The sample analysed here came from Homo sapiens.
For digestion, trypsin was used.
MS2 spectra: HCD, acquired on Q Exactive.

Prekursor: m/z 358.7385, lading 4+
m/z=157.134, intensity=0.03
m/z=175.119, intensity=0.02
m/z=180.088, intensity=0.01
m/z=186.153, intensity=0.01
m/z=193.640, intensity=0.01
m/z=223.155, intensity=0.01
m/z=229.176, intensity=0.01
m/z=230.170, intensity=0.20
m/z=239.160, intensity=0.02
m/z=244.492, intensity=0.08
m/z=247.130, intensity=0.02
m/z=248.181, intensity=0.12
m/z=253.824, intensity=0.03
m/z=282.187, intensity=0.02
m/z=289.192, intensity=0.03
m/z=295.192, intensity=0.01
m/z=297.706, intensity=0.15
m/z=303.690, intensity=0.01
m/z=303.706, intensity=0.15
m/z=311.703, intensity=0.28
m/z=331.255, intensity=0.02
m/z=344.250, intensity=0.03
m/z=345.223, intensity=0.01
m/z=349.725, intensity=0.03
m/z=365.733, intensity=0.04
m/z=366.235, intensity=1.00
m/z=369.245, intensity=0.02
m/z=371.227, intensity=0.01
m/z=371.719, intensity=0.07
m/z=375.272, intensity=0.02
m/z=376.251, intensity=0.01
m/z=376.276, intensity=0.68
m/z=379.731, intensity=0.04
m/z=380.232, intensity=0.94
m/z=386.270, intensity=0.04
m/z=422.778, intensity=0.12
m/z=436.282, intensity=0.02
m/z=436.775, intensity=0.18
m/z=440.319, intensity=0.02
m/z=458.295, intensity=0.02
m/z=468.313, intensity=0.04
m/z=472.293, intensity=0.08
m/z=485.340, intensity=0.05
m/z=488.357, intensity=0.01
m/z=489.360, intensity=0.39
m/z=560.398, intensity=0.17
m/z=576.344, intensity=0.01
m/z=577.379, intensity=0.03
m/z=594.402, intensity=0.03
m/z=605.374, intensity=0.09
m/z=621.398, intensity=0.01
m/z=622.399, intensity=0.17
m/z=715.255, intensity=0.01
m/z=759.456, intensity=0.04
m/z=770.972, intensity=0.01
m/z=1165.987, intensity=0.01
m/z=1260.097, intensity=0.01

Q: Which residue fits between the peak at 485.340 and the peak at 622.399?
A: The residue matching the gap of 137.059 is histidine (H), residue mass 137.059.

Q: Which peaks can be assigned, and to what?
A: 376.276 is y1; 489.360 is y2; 560.398 is y3; 386.270 is b1; 193.640 is b1^2+; 485.340 is b2; 622.399 is b3; 311.703 is b3^2+; 759.456 is b4; 380.232 is b4^2+; 253.824 is b4^3+; 436.775 is b5^2+; 472.293 is b6^2+; 468.313 is b2-17; 605.374 is b3-17; 371.227 is b4-18^2+; 371.719 is b4-17^2+; 594.402 is a3; 230.170 is intact tag

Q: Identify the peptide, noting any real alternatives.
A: (tmt)-RVHHLALK(tmt) (99%)

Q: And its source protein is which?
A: Protein GPR107 (GPR107, Q5VW38), residues 40 to 47.